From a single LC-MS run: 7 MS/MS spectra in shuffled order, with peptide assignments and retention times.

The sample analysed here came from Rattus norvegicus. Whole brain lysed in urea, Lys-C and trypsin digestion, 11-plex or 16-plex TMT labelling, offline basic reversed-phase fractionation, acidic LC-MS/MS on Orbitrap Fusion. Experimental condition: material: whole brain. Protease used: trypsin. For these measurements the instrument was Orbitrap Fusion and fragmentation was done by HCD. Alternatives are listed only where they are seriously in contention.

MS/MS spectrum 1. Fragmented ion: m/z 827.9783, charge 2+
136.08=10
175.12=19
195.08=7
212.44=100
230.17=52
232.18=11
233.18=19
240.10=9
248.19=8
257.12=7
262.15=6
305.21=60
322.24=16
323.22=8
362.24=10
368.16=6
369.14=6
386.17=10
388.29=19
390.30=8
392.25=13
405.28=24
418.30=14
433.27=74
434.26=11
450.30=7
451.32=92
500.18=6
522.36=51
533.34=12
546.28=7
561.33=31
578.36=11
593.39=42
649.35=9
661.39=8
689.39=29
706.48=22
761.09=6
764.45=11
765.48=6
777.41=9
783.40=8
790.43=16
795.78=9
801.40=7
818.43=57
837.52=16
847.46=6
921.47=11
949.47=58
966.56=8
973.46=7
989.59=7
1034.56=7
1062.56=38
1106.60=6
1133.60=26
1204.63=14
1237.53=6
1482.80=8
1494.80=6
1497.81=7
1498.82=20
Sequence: (+304.21)-QQQEMLAAK(+304.21), 0.99
Matched peaks:
m/z 451.32: y1
m/z 433.27: b1
m/z 305.21: intact tag
m/z 949.47: b5
m/z 818.43: b4
m/z 522.36: y2
m/z 593.39: y3
m/z 1062.56: b6
m/z 561.33: b2
m/z 689.39: b3
m/z 1133.60: b7
m/z 405.28: a1
m/z 706.48: y4
m/z 837.52: y5
m/z 790.43: a4
m/z 1204.63: b8
m/z 533.34: a2
m/z 921.47: a5
m/z 386.17: int QQE
m/z 661.39: a3
m/z 966.56: y6
m/z 1034.56: a6
m/z 801.40: b4-NH3
m/z 257.12: int QQ
m/z 368.16: int QQE-H2O
Eluted at 31.6 min

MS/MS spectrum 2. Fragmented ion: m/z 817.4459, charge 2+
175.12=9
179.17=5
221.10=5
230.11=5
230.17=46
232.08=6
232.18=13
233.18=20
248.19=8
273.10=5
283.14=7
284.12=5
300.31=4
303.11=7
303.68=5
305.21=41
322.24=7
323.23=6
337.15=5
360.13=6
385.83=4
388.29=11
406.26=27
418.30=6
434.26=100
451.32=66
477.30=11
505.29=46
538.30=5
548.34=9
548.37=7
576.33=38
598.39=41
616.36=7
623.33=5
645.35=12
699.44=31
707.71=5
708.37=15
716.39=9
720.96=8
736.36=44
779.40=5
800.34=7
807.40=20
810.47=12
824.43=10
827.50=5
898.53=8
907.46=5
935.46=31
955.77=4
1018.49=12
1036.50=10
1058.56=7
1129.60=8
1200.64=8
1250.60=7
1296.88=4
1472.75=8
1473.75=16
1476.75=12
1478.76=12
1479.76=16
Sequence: (+304.21)-EAAC(+57.02)AQTFK(+304.21), 0.99
Matched peaks:
m/z 434.26: b1
m/z 451.32: y1
m/z 505.29: b2
m/z 736.36: b4
m/z 305.21: intact tag
m/z 598.39: y2
m/z 576.33: b3
m/z 699.44: y3
m/z 935.46: b6
m/z 406.26: a1
m/z 807.40: b5
m/z 708.37: a4
m/z 810.47: y4-NH3
m/z 1018.49: b7-H2O
m/z 477.30: a2
m/z 1036.50: b7
m/z 548.34: a3
m/z 898.53: y5
m/z 1200.64: y8
m/z 1129.60: y7
m/z 1058.56: y6
m/z 303.11: int AAC(+57.02)
m/z 232.08: int AC(+57.02)
m/z 360.13: int C(+57.02)AQ
m/z 779.40: a5
m/z 827.50: y4
m/z 907.46: a6
m/z 230.11: int QT
Eluted at 28.9 min

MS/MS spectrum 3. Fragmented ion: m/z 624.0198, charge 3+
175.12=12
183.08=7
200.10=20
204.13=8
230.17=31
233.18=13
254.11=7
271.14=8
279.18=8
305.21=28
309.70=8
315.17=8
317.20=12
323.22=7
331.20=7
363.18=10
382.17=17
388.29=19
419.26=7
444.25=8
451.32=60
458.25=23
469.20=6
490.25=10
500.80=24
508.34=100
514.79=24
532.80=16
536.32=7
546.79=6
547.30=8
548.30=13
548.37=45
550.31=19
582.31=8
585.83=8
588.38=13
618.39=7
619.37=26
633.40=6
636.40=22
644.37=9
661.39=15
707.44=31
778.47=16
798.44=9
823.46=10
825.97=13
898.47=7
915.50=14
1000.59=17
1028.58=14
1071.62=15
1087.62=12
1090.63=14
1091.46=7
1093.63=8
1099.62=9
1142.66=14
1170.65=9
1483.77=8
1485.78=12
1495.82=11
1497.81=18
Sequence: (+304.21)-RAEM(+15.99)NGLAAQGK(+304.21), 0.99
Matched peaks:
m/z 508.34: y2
m/z 451.32: y1
m/z 707.44: y4
m/z 305.21: intact tag
m/z 619.37: y3-NH3
m/z 636.40: y3
m/z 778.47: y5
m/z 915.50: b6-CH4SO
m/z 1028.58: b7-CH4SO
m/z 490.25: b6 2+
m/z 644.37: b3-NH3
m/z 1170.65: b9-CH4SO
m/z 1099.62: b8-CH4SO
m/z 271.14: int AAQ
m/z 547.30: b7 2+ M+1
m/z 582.31: b8 2+
m/z 618.39: y3-H2O
m/z 331.20: b3 2+
m/z 546.79: b7 2+
m/z 633.40: a3
Eluted at 12.4 min

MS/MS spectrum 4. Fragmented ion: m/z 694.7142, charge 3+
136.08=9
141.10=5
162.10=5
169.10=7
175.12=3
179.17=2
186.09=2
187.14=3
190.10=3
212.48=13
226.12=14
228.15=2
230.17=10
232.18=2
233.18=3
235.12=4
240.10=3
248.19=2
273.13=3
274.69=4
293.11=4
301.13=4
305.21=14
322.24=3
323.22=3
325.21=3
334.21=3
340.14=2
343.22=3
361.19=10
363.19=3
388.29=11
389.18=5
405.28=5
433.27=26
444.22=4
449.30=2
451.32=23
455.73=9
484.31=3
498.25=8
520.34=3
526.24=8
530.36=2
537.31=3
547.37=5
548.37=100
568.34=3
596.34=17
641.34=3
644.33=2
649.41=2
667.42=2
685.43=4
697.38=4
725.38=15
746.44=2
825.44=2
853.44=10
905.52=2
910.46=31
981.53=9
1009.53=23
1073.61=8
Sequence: (+304.21)-QYEQGVPAGYHPK(+304.21), 0.99
Matched peaks:
m/z 548.37: y2
m/z 910.46: b5
m/z 433.27: b1
m/z 1009.53: b6
m/z 451.32: y1
m/z 596.34: b2
m/z 725.38: b3
m/z 226.12: int PAG
m/z 305.21: intact tag
m/z 853.44: b4
m/z 981.53: a6
m/z 136.08: imm. Y
m/z 526.24: int PAGYH
m/z 1073.61: y7
m/z 169.10: int PA
m/z 141.10: int PA-CO
m/z 405.28: a1
m/z 389.18: int PAGY
m/z 235.12: int HP
m/z 697.38: a3
m/z 274.69: y2 2+
m/z 301.13: int YH
m/z 293.11: int YE
m/z 685.43: y3
m/z 537.31: y7 2+
m/z 568.34: a2
m/z 343.22: y3 2+
m/z 273.13: int YH-CO
m/z 905.52: y5
m/z 667.42: y3-H2O
m/z 825.44: a4
m/z 530.36: y2-H2O
m/z 186.09: int QG
Eluted at 26.8 min

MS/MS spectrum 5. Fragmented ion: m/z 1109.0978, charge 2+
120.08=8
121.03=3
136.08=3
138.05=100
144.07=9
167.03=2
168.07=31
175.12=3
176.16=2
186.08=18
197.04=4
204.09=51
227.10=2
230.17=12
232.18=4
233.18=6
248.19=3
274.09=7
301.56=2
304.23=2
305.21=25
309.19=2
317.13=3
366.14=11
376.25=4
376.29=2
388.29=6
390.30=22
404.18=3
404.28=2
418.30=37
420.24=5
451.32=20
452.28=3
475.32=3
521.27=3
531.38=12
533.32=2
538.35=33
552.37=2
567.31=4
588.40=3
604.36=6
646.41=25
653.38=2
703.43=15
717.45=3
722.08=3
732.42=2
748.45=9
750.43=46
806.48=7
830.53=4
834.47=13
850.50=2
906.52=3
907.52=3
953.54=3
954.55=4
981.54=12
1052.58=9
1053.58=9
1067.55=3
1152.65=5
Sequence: (+304.21)-ILDGMFAVC(+57.02)GVPDSK(+304.21), 0.99
Matched peaks:
m/z 750.43: y4
m/z 418.30: b1
m/z 538.35: y2
m/z 305.21: intact tag
m/z 646.41: b3
m/z 390.30: a1
m/z 451.32: y1
m/z 703.43: b4
m/z 834.47: b5
m/z 531.38: b2
m/z 981.54: b6
m/z 1053.58: b7 M+1
m/z 1052.58: b7
m/z 120.08: imm. F
m/z 806.48: a5
m/z 317.13: int VC(+57.02)G
m/z 907.52: y6 M+1
m/z 953.54: a6
m/z 906.52: y6
m/z 732.42: y4-H2O
m/z 653.38: y3
Eluted at 82.9 min

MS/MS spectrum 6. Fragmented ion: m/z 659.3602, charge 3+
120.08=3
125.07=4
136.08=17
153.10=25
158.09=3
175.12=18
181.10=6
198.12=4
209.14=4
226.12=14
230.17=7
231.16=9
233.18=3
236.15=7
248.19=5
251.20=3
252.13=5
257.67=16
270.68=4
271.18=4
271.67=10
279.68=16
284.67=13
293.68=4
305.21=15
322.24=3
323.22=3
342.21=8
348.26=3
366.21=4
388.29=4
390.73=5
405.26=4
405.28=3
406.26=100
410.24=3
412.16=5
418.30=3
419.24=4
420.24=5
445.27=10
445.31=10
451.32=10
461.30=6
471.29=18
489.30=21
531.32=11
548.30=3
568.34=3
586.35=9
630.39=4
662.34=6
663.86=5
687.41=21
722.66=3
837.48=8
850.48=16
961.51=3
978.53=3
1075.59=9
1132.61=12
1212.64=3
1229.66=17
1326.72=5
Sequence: (+304.21)-M(+15.99)TPPPGPQYGVGSVLR, 0.99
Matched peaks:
m/z 687.41: y7
m/z 489.30: b2-CH4SO
m/z 175.12: y1
m/z 1229.66: y12
m/z 136.08: imm. Y
m/z 850.48: y8
m/z 305.21: intact tag
m/z 1132.61: y11
m/z 531.32: y5
m/z 1075.59: y10
m/z 586.35: b3-CH4SO
m/z 837.48: b6-CH4SO
m/z 1326.72: y13
m/z 663.86: y13 2+
m/z 252.13: int PPG
m/z 630.39: y6
m/z 271.18: y2-NH3
m/z 158.09: y1-NH3
m/z 978.53: y9
m/z 961.51: y9-NH3
m/z 1212.64: y12-NH3
Eluted at 36.4 min

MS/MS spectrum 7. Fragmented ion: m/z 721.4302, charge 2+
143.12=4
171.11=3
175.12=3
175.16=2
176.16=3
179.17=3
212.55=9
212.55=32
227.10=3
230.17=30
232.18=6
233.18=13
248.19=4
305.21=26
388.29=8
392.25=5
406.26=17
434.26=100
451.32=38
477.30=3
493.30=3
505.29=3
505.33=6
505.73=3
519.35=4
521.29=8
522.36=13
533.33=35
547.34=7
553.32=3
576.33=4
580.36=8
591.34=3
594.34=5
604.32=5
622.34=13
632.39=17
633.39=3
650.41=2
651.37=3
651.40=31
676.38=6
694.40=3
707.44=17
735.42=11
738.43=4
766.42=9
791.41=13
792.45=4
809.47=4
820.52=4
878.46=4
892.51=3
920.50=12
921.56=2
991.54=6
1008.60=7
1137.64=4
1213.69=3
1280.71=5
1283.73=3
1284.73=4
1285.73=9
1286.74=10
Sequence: (+304.21)-ESTLGQAK(+304.21), 0.99
Matched peaks:
m/z 434.26: b1
m/z 451.32: y1
m/z 305.21: intact tag
m/z 406.26: a1
m/z 707.44: y4
m/z 522.36: y2
m/z 622.34: b3
m/z 920.50: b6
m/z 735.42: b4
m/z 521.29: b2
m/z 1008.60: y7
m/z 505.33: y2-NH3
m/z 991.54: b7
m/z 594.34: a3
m/z 604.32: b3-H2O
m/z 143.12: int LG-CO
m/z 820.52: y5
m/z 792.45: b5
m/z 633.39: y3-NH3
m/z 171.11: int LG
m/z 493.30: a2
m/z 892.51: a6
m/z 650.41: y3
m/z 921.56: y6
Eluted at 21.5 min